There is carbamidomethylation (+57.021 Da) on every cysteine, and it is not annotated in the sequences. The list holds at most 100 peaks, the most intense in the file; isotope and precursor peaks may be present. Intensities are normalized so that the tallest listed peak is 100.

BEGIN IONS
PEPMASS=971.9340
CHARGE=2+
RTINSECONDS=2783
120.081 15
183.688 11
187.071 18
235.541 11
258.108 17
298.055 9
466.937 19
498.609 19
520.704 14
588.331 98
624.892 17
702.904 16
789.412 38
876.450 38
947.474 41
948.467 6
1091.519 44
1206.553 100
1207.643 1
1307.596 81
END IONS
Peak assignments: F immonium at 120.08; b2 at 187.07; b3 at 258.11; y6 at 588.33; y8 at 789.41; y9 at 876.45; y10 at 947.47; y12 at 1091.52; y13 at 1206.55; y14 at 1307.60
Candidate: ADASSGFTDGSASSNPSGSLK [90%]
Modifications: none
Molecular formula: C78H123N23O35
Theoretical neutral mass: 1941.8552 Da
Protein: Viking, isoform A (vkg, Q9VMV5)
Position in protein: 1750-1770
Order taken from the database: A1-D2, S4-F7, G10-S11, S14-N15, P16-K21

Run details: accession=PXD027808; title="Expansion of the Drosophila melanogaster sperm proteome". Species: Drosophila melanogaster. Recorded for this sample: strain: w1118; material: sperm from seminal vesicles; time: 7 days old; medium: cornmeal medium. Enzyme: trypsin. MS instrument: Q Exactive.